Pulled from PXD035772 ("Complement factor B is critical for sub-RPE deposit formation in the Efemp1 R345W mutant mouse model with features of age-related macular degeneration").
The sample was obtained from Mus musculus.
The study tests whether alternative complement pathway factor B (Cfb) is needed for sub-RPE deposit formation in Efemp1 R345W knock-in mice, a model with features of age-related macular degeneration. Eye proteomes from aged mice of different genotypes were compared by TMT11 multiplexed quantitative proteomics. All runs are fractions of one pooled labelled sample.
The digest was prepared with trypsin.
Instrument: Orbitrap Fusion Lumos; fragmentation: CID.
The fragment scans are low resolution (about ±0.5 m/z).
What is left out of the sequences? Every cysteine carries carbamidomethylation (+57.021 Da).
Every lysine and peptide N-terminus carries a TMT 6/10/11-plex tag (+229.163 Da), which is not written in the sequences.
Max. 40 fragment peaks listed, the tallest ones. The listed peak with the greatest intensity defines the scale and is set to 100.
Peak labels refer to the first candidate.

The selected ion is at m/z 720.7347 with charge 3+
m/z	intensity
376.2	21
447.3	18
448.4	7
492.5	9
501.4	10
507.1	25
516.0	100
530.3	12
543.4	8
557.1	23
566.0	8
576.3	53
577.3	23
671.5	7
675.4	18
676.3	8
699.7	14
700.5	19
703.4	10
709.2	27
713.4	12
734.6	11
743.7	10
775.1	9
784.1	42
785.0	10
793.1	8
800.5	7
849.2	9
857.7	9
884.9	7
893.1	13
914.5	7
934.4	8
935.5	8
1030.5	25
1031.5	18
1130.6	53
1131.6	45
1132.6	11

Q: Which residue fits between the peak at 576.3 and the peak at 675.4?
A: They sit 99.1 apart, and that matches valine (V) (residue mass 99.1).

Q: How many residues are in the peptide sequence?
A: Its length is 17 residues.

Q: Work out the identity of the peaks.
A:
m/z 516.0: y8++
m/z 1130.6: b9
m/z 576.3: y3
m/z 1131.6: b9 iso1
m/z 784.1: b14-H2O++
m/z 1030.5: y8
m/z 577.3: y3 iso1
m/z 376.2: y1
m/z 1031.5: y8 iso1
m/z 447.3: y2
m/z 675.4: y4
m/z 699.7: b12++
m/z 893.1: b16++
m/z 713.4: b5
m/z 734.6: b13-H2O++
m/z 743.7: b13++
m/z 501.4: b8++
m/z 492.5: b8-H2O++
m/z 566.0: b9++
m/z 676.3: y4 iso1
m/z 793.1: b14++
m/z 543.4: b3
m/z 800.5: b6
m/z 914.5: b7
m/z 671.5: b11++
m/z 448.4: y2 iso1

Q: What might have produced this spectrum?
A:
1. SLLGLSNSEPNGSVEAK (0.99)

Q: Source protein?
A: Striatin-3 (Strn3, Q9ERG2), residues 202 to 218.

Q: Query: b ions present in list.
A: b3, b5, b6, b7, b8, b9, b11, b12, b13, b14 and b16.

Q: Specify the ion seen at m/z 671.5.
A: For m/z 671.5, the assignment is b11++: the first 11 residues (SLLGLSNSEPN), charge 2+.